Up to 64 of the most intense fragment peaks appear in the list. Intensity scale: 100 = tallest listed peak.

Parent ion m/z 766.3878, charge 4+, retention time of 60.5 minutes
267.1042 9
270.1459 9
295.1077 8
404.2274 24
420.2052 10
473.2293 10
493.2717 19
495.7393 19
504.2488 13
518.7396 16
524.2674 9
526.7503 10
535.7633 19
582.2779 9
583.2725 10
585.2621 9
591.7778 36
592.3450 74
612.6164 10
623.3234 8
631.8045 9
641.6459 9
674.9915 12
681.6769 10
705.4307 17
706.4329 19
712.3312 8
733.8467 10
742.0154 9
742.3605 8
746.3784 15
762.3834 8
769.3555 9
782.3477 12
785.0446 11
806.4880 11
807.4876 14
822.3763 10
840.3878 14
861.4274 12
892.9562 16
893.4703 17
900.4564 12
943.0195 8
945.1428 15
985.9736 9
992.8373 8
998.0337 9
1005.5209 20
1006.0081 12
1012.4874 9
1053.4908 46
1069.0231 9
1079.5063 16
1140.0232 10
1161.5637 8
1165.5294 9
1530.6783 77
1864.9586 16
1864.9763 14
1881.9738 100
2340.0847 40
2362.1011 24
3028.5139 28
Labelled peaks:
404.2274	y3-H2O
493.2717	y4
518.7396	b11-NH3++
582.2779	b12-H2O++
592.3450	y5
705.4307	y6
806.4880	y7
822.3763	b9-H2O
840.3878	b9
892.9562	y16++
945.1428	y26+++
1005.5209	y18++
1012.4874	b20-NH3++
1053.4908	b11
1864.9586	y17-NH3
1881.9738	y17
2340.0847	b23-H2O
Likeliest peptide: AGTGLSSHEVNQPGAYRDVTDTTIVAQFK (prob. 90%)
Modifications: none | Monoisotopic mass: 3061.5105 Da | Share of listed intensity explained: 42% | Species: Flavobacterium johnsoniae | Order not fixed by the main ion series: A1-T3, G4-E9, V10-N11, G14-T22, A26-K29

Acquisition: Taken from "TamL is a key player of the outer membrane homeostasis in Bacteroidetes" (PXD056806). Taxon: Flavobacterium johnsoniae. Recorded for this sample: medium: CYE medium. Protease used: trypsin. The spectra were recorded on timsTOF Pro.